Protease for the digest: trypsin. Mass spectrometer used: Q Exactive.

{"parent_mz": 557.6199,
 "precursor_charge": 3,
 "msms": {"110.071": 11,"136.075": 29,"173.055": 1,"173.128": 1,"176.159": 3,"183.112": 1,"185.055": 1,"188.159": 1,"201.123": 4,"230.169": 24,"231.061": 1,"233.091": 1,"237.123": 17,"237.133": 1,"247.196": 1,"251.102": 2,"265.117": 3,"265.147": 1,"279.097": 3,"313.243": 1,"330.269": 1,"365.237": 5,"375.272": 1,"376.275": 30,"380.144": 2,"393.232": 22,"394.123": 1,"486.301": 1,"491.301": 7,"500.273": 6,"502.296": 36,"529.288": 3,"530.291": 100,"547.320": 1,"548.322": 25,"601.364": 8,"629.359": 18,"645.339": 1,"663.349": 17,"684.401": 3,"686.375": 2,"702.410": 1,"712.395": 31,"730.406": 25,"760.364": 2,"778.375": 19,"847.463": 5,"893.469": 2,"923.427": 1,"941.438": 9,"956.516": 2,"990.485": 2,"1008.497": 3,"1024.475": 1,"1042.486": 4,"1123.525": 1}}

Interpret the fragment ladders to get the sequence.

The precursor has m/z 557.6199 and charge 3+, which gives a neutral mass of 1669.838 Da.

y ions read from the C-terminal end; the starting point is water plus a proton (19.018):
y1 376.275: +357.257 = K(+229.16)
y2 491.301: +115.026 = D
y3 548.322: +57.021 = G
y4 663.349: +115.027 = D
y5 778.375: +115.026 = D
y6 941.438: +163.063 = Y
y7 1042.486: +101.048 = T
Step from the last y ion to MH+: 628.36 = a gap, left open

Here is the b series, read from the N-terminus and starting from a proton (1.007):
b1 393.232: +392.225 = Y with the terminal +229.16
b2 530.291: +137.059 = H
b3 629.359: +99.068 = V
b4 730.406: +101.047 = T
b5 893.469: +163.063 = Y
b6 1008.497: +115.028 = D
b7 1123.525: +115.028 = D
From the last b ion up to MH+ less water: 529.31 = a gap, left open

The matching sequence is [TMT6plex]-YHVTYDDGDK[TMT6plex], which has a calculated mass of 1669.835 Da.

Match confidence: 99%
Matched peaks:
* 110.071 = imm(H)
* 136.075 = imm(Y)
* 173.055 = int. DG
* 173.128 = int. VT-CO
* 183.112 = int. VT-H2O
* 201.123 = int. VT
* 230.169 = tag ion
* 231.061 = int. DD
* 237.123 = int. TY-CO
* 237.133 = int. HV
* 251.102 = int. YD-CO
* 265.117 = int. TY
* 279.097 = int. YD
* 365.237 = a1
* 376.275 = y1
* 380.144 = int. TYD
* 393.232 = b1
* 394.123 = int. YDD
* 491.301 = y2
* 502.296 = a2
* 530.291 = b2
* 548.322 = y3
* 601.364 = a3
* 629.359 = b3
* 645.339 = y4-H2O
* 663.349 = y4
* 702.410 = a4
* 712.395 = b4-H2O
* 730.406 = b4
* 760.364 = y5-H2O
* 778.375 = y5
* 893.469 = b5
* 923.427 = y6-H2O
* 941.438 = y6
* 990.485 = b6-H2O
* 1008.497 = b6
* 1024.475 = y7-H2O
* 1042.486 = y7
* 1123.525 = b7